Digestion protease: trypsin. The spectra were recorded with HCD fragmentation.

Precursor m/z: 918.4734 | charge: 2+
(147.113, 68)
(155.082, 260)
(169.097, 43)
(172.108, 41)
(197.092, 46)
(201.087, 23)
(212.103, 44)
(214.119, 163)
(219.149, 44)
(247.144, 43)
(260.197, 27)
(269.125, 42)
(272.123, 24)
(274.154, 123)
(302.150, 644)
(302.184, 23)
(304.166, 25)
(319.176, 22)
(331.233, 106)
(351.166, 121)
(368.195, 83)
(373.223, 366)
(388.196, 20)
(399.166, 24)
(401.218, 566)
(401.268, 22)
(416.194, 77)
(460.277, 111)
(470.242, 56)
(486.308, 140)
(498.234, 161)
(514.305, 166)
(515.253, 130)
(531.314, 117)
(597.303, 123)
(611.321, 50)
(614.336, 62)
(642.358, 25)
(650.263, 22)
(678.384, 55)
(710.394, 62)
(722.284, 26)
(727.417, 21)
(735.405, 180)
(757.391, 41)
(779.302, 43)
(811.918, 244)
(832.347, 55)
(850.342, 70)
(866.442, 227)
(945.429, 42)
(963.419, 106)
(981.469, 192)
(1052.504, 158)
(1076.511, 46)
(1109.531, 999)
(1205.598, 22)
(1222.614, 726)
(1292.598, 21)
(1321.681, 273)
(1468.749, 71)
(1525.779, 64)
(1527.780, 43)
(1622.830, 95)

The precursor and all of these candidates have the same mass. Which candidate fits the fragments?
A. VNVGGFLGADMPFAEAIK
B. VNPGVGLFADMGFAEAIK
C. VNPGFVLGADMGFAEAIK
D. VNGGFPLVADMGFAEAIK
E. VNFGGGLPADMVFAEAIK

It's C: VNPGFVLGADMGFAEAIK. Totals of matched b and y ions: 9 for A, 16 for B, 21 for C, 13 for D and 9 for E.

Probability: 98%
Annotation:
* 1109.531 = y11
* 1222.614 = y12
* 302.150 = int. PGF
* 401.218 = int. PGFV
* 1321.681 = y13
* 155.082 = int. PG
* 811.918 = y16++
* 866.442 = y8
* 981.469 = y9
* 735.405 = y7
* 514.305 = int. PGFVL
* 214.119 = b2
* 498.234 = b5-NH3
* 1052.504 = y10
* 597.303 = b6-NH3
* 351.166 = b4-NH3
* 531.314 = y5
* 460.277 = y4
* 331.233 = y3
* 1622.830 = y16
* 368.195 = b4
* 416.194 = int. NPGF
* 1468.749 = y14
* 147.113 = y1
* 1525.779 = y15
* 614.336 = b6
* 710.394 = b7-NH3
* 678.384 = y6
* 197.092 = b2-NH3
* 219.149 = int. FV-CO
* 212.103 = int. NP
* 247.144 = int. FV
* 269.125 = int. NPG
* 260.197 = y2
* 304.166 = int. GFV
* 272.123 = int. AEA
* 201.087 = int. AE
* 1205.598 = y12-NH3
* 727.417 = b7